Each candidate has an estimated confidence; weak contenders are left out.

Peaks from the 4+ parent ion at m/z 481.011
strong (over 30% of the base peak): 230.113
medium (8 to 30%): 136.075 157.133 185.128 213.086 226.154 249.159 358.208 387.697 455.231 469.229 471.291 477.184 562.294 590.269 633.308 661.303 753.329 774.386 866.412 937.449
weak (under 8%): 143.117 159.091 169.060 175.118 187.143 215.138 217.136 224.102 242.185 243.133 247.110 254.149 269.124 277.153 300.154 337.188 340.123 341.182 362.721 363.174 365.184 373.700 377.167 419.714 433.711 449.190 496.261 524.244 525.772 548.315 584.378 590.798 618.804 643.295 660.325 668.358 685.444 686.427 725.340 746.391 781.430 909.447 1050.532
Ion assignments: y2 at 230.11, y3 at 358.21, y4 at 471.29, y5 at 584.38, b2 at 185.13, b5 at 524.24, b6 at 661.30, b7 at 774.39, b7 2+ at 387.70, b8 at 937.45, b8 2+ at 469.23, b9 at 1050.53, b9 2+ at 525.77, b11 2+ at 618.80, y2-NH3 at 213.09, y3-NH3 at 341.18, y7-H2O 2+ at 362.72, b3-H2O at 254.15, b6-H2O at 643.30, b12-H2O 2+ at 660.33, a2 at 157.13, a6 at 633.31, a7 at 746.39, int. TL-CO at 187.14, int. TL at 215.14, int. KP at 226.15, int. LK at 242.19, int. LE at 243.13, int. IY-CO at 249.16, int. IY at 277.15, int. LEG at 300.15, int. SDH at 340.12, int. SDHH at 477.18, Y immonium at 136.08
Best hit: ALSDHHIYLEGTLLKPN
Estimated confidence: almost certain
Share of listed intensity explained: 71%
Bonds covered: 11 of 16
From protein: Fructose-bisphosphate aldolase A (ALDOA, P04075)
Location: 216-232
Precursor neutral mass: 1920.015 Da
Specificity: one end was not made by the enzyme
Residues whose order the peaks leave open: A1-L2, S3-H5, E10-G11, P16-N17

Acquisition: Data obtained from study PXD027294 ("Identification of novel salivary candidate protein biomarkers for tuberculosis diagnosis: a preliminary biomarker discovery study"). The analysed material came from Homo sapiens. Salivary proteins methanol/chloroform precipitated, FASP trypsin digestion, C18 desalting; nanoLC C18 (60 min 6-40% acetonitrile gradient) on Q Exactive Orbitrap, top-10 data-dependent acquisition, positive mode. Conditions of this sample: material: saliva. The proteins underwent trypsin digestion. The spectra come from Q Exactive, and fragmentation was by HCD.